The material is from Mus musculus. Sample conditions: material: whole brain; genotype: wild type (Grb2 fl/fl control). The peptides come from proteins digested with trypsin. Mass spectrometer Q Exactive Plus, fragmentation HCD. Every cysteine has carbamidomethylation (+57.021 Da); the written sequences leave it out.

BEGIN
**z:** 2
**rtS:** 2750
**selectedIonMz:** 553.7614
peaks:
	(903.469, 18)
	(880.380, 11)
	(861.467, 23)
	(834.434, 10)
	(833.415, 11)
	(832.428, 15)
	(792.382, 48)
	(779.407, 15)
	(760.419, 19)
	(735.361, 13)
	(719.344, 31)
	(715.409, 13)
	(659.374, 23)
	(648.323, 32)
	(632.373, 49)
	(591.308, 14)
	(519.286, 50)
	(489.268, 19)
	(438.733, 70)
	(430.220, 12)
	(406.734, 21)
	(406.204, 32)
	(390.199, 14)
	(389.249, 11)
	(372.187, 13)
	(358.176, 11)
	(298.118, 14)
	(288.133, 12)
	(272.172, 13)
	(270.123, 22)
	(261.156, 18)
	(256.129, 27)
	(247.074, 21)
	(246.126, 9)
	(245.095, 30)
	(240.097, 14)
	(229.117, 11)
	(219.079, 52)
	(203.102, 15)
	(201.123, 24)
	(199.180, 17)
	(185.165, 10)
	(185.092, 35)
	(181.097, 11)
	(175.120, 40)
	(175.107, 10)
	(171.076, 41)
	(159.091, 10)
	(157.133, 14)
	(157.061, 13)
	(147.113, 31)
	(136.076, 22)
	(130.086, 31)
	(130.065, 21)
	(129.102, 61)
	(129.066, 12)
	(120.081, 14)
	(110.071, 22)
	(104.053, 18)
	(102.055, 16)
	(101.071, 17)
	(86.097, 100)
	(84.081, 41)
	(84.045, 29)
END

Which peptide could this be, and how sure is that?
DDPM(ox)LLSSGR (prob. 99%)

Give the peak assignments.
86.10 immonium L/I; 438.73 y8 2+; 519.29 y5; 632.37 y6; 175.12 y1; 406.20 y4; 406.73 y8-CH4SO 2+; 104.05 immonium M; 779.41 y7; 715.41 y7-CH4SO; 430.22 y8-NH3 2+; 358.18 int. PM(ox)L
Apparently also in the isolation window: EWGSGSDTLR/2 at m/z 554.26, with 389.25 y3; 591.31 y5; 735.36 y7; 792.38 y8